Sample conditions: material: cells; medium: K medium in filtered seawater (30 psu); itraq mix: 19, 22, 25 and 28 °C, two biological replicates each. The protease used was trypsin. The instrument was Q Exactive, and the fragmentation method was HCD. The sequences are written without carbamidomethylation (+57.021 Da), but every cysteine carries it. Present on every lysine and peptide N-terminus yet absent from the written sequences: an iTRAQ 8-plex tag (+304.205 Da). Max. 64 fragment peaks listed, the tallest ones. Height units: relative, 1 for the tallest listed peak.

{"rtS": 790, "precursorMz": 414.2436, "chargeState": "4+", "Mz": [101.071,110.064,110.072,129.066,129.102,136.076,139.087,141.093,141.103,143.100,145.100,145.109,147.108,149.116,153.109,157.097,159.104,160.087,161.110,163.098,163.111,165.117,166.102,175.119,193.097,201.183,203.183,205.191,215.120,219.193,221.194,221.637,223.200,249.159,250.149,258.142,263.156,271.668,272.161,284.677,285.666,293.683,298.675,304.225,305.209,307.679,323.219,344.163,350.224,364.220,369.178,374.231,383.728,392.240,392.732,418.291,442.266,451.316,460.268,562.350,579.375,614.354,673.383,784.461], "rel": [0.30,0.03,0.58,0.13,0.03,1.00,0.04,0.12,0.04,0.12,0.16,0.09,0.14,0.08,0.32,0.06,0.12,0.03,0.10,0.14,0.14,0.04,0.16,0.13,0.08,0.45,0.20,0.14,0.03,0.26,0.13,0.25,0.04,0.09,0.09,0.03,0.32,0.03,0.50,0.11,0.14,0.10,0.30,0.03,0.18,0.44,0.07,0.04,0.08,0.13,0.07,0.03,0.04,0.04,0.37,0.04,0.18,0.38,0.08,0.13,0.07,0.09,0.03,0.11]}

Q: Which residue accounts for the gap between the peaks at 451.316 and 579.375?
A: A residue mass of 128.059, that of glutamine (Q), matches the observed gap of 128.059.

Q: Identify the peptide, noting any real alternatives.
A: HTALGYQQK - 0.99

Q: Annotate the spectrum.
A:
451.316  y1
579.375  y2
442.266  b1
221.637  b1(2+)
272.161  b2(2+)
614.354  b3
307.679  b3(2+)
364.220  b4(2+)
784.461  b5
392.732  b5(2+)
562.350  y2-NH3
263.156  b2-H2O(2+)
298.675  b3-H2O(2+)
383.728  b5-H2O(2+)
101.071  imm Q
110.072  imm H
136.076  imm Y
305.209  whole tag

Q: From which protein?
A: Uncharacterized protein (PCOR1329_LOCUS34931, A0ABN9T2K6, Prorocentrum cordatum), residues 145 to 153.

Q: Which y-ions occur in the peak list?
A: y1 and y2.

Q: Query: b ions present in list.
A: b1, b2, b3, b4 and b5.